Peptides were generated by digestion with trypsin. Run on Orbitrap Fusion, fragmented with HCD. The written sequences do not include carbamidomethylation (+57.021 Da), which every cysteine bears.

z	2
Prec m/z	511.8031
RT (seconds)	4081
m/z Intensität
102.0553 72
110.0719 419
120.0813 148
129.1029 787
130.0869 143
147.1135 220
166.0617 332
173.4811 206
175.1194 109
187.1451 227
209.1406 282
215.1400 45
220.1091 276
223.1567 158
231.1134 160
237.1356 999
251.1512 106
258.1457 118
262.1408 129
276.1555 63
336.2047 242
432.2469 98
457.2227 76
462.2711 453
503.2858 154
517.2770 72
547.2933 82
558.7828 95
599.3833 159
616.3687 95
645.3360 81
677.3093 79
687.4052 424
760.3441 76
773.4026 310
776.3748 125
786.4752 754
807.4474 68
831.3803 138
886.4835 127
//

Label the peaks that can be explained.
[(147.11, "y1"), (262.14, "y2"), (432.25, "y4"), (503.29, "y5"), (616.37, "y6"), (687.41, "y7"), (786.48, "y8"), (462.27, "y9^2"), (237.14, "b2"), (336.20, "b3"), (129.10, "y1-H2O"), (130.09, "y1-NH3"), (209.14, "a2"), (110.07, "immonium H")]

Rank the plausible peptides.
- VHVALAGLDK | 0.99

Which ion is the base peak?
The ion b2 gives the peak at m/z 237.1356; it corresponds to the first 2 residues (VH), charge 1+.

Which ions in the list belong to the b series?
b2 and b3.

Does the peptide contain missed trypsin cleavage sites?
Missed cleavages: none.